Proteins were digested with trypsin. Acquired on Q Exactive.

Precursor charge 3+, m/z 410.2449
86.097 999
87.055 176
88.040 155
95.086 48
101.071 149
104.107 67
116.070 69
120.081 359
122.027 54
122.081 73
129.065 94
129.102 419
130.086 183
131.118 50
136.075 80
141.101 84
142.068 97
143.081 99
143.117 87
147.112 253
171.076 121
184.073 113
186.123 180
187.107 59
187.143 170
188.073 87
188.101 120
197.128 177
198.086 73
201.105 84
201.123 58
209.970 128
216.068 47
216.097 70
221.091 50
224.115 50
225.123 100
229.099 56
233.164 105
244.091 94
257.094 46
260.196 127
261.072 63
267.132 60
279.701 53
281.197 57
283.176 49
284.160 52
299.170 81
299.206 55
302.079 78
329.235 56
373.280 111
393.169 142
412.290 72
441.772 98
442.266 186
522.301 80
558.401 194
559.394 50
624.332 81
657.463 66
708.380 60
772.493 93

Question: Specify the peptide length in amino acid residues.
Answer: It contains 11 residues.

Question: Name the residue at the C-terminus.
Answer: It is lysine (K).

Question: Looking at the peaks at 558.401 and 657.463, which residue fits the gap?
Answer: Observed difference: 99.062. Matching residue: valine (V). Residue mass: 99.068.

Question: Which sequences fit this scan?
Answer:
1. NTIQDVGKLLK, probability 0.99

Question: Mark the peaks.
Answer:
| m/z | ion |
|---|---|
| 86.097 | immonium L/I |
| 129.102 | y1-H2O |
| 147.112 | y1 |
| 558.401 | y5 |
| 442.266 | y8-NH3²⁺ |
| 130.086 | y1-NH3 |
| 186.123 | int. GK |
| 87.055 | a1 |
| 187.143 | y3²⁺ |
| 88.040 | immonium D |
| 101.071 | immonium Q |
| 260.196 | y2 |
| 188.101 | a2 |
| 373.280 | y3 |
| 441.772 | y8-H2O²⁺ |
| 244.091 | int. QD |
| 772.493 | y7 |
| 198.086 | b2-H2O |
| 412.290 | int. GKLL |
| 216.097 | b2 |
| 657.463 | y6 |
| 329.235 | y6²⁺ |
| 299.206 | int. GKL |
| 279.701 | y5²⁺ |

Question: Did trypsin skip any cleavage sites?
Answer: Yes; the enzyme missed 1, after K8.

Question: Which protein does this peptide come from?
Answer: ABC transporter family protein (CAN33_0037395, A0A505HJ46), residues 403 to 413; number of other genes with the same peptide: 3.

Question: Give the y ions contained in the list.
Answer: y1, y2, y3, y5, y6 and y7.

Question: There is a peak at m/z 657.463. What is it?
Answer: Ion y6 is the peak at m/z 657.463: the last 6 residues (VGKLLK), charge 1+.